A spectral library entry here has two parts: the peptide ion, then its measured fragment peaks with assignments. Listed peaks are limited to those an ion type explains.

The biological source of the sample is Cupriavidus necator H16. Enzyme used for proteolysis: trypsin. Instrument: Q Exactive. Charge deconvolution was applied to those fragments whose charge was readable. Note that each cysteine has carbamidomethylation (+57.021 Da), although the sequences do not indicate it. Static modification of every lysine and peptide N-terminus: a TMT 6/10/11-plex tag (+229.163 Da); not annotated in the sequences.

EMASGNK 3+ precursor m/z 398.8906
	104.05  33 [immonium M]
	145.06  10 [int(SG)]
	230.17  100 [whole tag]
	331.22  18 [a1]
	359.21  97 [b1]
	376.28  72 [y1]
	462.26  19 [a2]
	473.29  16 [y2-NH3]
	490.26  85 [b2]
	490.32  26 [y2]
	530.32  12 [y3-NH3]
	533.30  17 [a3]
	547.34  27 [y3]
	561.29  52 [b3]
	630.31  13 [b4-H2O]
	634.38  12 [y4]
	648.33  16 [b4]
	705.35  10 [b5]
P(correct): 99%

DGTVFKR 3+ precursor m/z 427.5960
	112.09  6 [immonium R-NH3]
	120.08  19 [immonium F]
	158.09  5 [y1-NH3]
	175.12  28 [y1]
	230.17  37 [whole tag]
	345.20  6 [b1]
	475.27  4 [a3]
	503.27  15 [b3]
	515.35  6 [y2-NH3]
	602.34  7 [b4]
	662.42  5 [y3-NH3]
	936.59  20 [y6]
	1078.67  5 [a6]
	1106.67  6 [b6]
	1280.78  100 [precursor]
P(correct): 95%

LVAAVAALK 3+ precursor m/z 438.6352
	115.09  5 [int(AA-CO)]
	143.08  4 [int(AA)]
	143.12  3 [int(VA-CO)]
	157.13  7 [int(AL-CO)]
	171.11  3 [int(VA)]
	185.13  2 [int(AL)]
	230.17  24 [whole tag]
	245.19  2 [y2²⁺]
	315.26  6 [a1]
	343.26  15 [b1]
	359.25  2 [y1-NH3]
	376.28  76 [y1]
	414.33  3 [a2]
	442.32  19 [b2]
	485.37  3 [a3]
	489.36  48 [y2]
	513.36  51 [b3]
	556.40  6 [a4]
	560.40  28 [y3]
	584.40  100 [b4]
	631.44  18 [y4]
	655.47  4 [a5]
	683.47  44 [b5]
	754.51  15 [b6]
	825.54  4 [b7]
P(correct): 99%